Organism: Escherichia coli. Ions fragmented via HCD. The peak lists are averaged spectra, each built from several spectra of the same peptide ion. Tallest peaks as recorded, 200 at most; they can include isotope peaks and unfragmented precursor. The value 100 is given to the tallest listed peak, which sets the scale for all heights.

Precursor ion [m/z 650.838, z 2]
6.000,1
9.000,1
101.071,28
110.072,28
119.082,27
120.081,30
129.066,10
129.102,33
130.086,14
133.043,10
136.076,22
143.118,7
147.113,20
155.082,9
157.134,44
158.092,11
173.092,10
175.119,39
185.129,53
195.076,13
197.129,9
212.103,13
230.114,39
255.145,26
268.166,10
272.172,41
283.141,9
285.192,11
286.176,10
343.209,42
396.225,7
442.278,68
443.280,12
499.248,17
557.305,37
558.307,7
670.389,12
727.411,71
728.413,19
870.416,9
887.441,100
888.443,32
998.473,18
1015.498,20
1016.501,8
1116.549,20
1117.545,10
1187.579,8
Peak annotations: 175.119 is y1, 272.172 is y2, 343.209 is y3, 442.278 is y4, 557.305 is y5, 670.389 is y6, 727.411 is y7, 887.441 is y8, 1015.498 is y9, 1116.549 is y10, 1187.579 is y11, 185.129 is b2, 286.176 is b3, 158.092 is y1-NH3, 255.145 is y2-NH3, 870.416 is y8-NH3, 998.473 is y9-NH3, 499.248 is y9-H2O++, 268.166 is b3-H2O, 396.225 is b4-H2O, 157.134 is a2, 155.082 is int(AT-H2O), 173.092 is int(AT), 212.103 is int(TQ-H2O), 230.114 is int(TQ), 101.071 is imm Q, 133.043 is imm C(cam), 443.280 is y4 M+1, 558.307 is y5 M+1, 728.413 is y7 M+1, 888.443 is y8 M+1, 1016.501 is y9 M+1, 1117.545 is y10 M+1
Peptide call: LATQC(cam)GLDVAPR 99%
Modifications: carbamidomethylation on C5
Chemical formula: C54H93N17O18S
Calculated monoisotopic mass: 1299.6605 Da
Cleavages seen: 11 of 11
Source protein: Nitrite reductase (NADH) large subunit (nirB, P08201)
Residues: 249-260
Residues the ladder does not order: none